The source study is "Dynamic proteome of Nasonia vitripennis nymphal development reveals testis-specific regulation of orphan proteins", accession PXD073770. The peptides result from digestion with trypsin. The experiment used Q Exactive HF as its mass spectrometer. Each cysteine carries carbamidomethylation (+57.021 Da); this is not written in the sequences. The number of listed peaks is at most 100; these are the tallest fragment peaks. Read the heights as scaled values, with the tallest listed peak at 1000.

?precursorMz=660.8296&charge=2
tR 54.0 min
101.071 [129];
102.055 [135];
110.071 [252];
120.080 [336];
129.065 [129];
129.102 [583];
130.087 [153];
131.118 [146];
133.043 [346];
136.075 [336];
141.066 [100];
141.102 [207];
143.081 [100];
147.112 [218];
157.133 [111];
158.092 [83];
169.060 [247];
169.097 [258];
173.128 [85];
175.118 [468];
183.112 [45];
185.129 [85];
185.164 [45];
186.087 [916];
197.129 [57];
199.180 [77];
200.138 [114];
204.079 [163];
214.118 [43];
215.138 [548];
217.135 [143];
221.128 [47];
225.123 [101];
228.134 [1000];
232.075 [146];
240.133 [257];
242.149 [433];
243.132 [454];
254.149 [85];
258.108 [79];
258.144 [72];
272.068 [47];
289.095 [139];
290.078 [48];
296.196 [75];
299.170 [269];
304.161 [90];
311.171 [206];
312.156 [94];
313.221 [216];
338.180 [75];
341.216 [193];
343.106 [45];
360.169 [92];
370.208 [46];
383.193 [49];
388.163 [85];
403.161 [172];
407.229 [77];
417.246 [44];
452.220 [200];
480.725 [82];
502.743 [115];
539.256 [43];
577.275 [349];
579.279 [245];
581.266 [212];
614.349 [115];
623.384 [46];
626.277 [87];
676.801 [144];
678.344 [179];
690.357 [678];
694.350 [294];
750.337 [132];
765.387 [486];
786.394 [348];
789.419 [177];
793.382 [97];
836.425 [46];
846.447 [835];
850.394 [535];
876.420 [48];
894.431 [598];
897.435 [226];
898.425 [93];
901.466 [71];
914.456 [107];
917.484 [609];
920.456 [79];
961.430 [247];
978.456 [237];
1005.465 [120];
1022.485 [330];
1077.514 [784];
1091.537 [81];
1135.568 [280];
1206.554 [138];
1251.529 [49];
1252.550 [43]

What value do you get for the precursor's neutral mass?
1319.645 Da; that is (m/z − 1.00728) times 2.

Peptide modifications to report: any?
No, none.

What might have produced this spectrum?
{"GQLQEALENYR": "very high"}

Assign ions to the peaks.
175.118 = y1 | 338.180 = y2 | 452.220 = y3 | 581.266 = y4 | 694.350 = y5 | 765.387 = y6 | 383.193 = y6++ | 894.431 = y7 | 1022.485 = y8 | 1135.568 = y9 | 186.087 = b2 | 299.170 = b3 | 876.420 = y7-H2O | 1005.465 = y8-NH3 | 502.743 = y8-H2O++ | 169.060 = b2-NH3 | 158.092 = a2 | 370.208 = internal QLQ | 101.071 = imm. Q | 102.055 = imm. E | 136.075 = imm. Y
Likely co-fragmented peptide: IECAGVICLER, charge 2, m/z 660.33; its peaks: 243.132 = b2 | 304.161 = y2 | 403.161 = b3 | 417.246 = y3 | 577.275 = y4 | 690.357 = y5 | 846.447 = y7 | 917.484 = y8 | 1077.514 = y9 | 1206.554 = y10